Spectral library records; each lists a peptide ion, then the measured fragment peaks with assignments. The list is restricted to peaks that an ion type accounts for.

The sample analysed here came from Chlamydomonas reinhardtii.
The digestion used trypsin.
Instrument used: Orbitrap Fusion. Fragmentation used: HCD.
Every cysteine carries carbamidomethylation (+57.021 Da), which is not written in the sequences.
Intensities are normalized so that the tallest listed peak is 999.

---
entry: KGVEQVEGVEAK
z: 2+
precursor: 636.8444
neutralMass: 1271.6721
mzs: [129.102, 130.086, 147.113, 200.139, 218.150, 347.192, 503.283, 627.838, 628.335, 770.405, 827.426, 926.492, 988.495, 1055.536, 1144.584]
intensities: [999, 279, 360, 263, 444, 268, 324, 279, 477, 226, 460, 460, 332, 484, 362]
ann: ["y1-H2O", "y1-NH3", "y1", "y2-H2O", "y2", "y3", "y5", "precursor-H2O 2+", "precursor-NH3 2+", "b7", "b8", "b9", "y9", "b10", "y11"]
Chance of being right: 0.99

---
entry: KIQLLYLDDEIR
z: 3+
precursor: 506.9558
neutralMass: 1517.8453
mzs: [136.076, 175.119, 242.150, 245.076, 249.159, 271.176, 277.154, 288.202, 352.234, 355.233, 360.103, 370.244, 380.696, 399.235, 417.245, 455.333, 473.187, 483.328, 532.272, 568.417, 579.387, 596.412, 629.289, 647.299, 731.481, 741.465, 742.373, 759.476, 760.383, 923.445]
intensities: [625, 113, 82, 30, 95, 36, 36, 195, 26, 131, 55, 51, 44, 32, 176, 43, 31, 247, 325, 55, 35, 399, 28, 999, 60, 40, 33, 359, 371, 212]
ann: ["immonium Y", "y1", "internal IQ", "internal DE", "internal LY-CO", "y2-NH3", "internal LY", "y2", "b3-H2O", "internal IQL", "internal DDE", "b3", "y6 2+", "y3-H2O", "y3", "a4", "internal LDDE", "b4", "y4", "a5", "b5-NH3", "b5", "y5-H2O", "y5", "a6", "b6-H2O", "y6-H2O", "b6", "y6", "y7"]
Chance of being right: 0.99